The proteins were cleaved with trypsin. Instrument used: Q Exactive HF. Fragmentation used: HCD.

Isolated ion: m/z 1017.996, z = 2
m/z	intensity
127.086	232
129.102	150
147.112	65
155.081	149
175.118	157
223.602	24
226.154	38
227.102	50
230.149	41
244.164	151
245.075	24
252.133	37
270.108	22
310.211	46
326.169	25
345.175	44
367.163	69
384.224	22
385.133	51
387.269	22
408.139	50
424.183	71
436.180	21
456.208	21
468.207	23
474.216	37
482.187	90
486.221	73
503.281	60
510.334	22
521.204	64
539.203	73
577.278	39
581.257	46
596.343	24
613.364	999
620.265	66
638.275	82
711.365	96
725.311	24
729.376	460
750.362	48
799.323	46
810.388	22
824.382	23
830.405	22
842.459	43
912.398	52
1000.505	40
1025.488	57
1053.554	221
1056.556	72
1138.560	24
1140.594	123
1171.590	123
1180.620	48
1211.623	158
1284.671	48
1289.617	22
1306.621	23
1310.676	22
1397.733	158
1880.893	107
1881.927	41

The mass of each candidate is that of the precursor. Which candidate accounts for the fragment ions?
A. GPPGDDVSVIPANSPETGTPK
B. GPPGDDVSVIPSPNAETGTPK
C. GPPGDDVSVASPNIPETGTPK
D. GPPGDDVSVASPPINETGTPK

Candidate C.

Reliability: near certain
Annotated peaks: 147.112 (y(1)) | 244.164 (y(2)) | 503.281 (y(5)) | 729.376 (y(7)) | 842.459 (y(8)) | 1053.554 (y(10)) | 1140.594 (y(11)) | 1211.623 (y(12)) | 1310.676 (y(13)) | 1397.733 (y(14)) | 1880.893 (y(19)) | 155.081 (b(2)) | 252.133 (b(3)) | 424.183 (b(5)) | 539.203 (b(6)) | 638.275 (b(7)) | 725.311 (b(8)) | 824.382 (b(9)) | 1306.621 (b(14)) | 129.102 (y(1)-H2O) | 226.154 (y(2)-H2O) | 384.224 (y(4)-H2O) | 711.365 (y(7)-H2O) | 521.204 (b(6)-H2O) | 620.265 (b(7)-H2O) | 1289.617 (b(14)-NH3) | 127.086 (a(2)) | 227.102 (internal-PE) | 270.108 (internal-PGD) | 345.175 (internal-SVAS) | 367.163 (internal-PPGD) | 385.133 (internal-PGDD) | 482.187 (internal-PPGDD) | 486.221 (internal-PETGT) | 581.257 (internal-PPGDDV)